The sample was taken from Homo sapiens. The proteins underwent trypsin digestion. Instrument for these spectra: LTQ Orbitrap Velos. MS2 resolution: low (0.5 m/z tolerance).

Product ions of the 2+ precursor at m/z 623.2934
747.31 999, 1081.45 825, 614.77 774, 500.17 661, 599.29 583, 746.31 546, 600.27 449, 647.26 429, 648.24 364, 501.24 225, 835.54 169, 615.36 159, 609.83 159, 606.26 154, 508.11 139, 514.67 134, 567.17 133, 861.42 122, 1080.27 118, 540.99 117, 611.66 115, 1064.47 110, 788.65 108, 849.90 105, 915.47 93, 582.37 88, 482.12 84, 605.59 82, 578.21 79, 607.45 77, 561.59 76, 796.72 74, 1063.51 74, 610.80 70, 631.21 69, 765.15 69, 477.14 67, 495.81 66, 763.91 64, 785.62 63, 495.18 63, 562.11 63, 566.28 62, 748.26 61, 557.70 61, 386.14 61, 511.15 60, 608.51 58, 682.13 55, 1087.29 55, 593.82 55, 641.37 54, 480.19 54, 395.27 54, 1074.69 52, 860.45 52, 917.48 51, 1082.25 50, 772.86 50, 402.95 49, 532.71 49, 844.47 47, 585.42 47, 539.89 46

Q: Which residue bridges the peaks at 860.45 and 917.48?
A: The step is 57.03; glycine (G) has residue mass 57.02 and matches it.

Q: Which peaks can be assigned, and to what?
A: 386.14 -> y3 +GYF, 647.26 -> y5 +FN, 746.31 -> y6 +V, 599.29 -> b6, 860.45 -> b8 +FN, 917.48 -> b9 +G, 1063.51 -> b10-NH3, 482.12 -> y4-H2O or b5-H2O, 500.17 -> y4 or b5

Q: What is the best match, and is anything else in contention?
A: AGELEVFNGYF
Probability correct: 98%
Runners-up: nothing close

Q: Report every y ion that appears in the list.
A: y3, y5 and y6.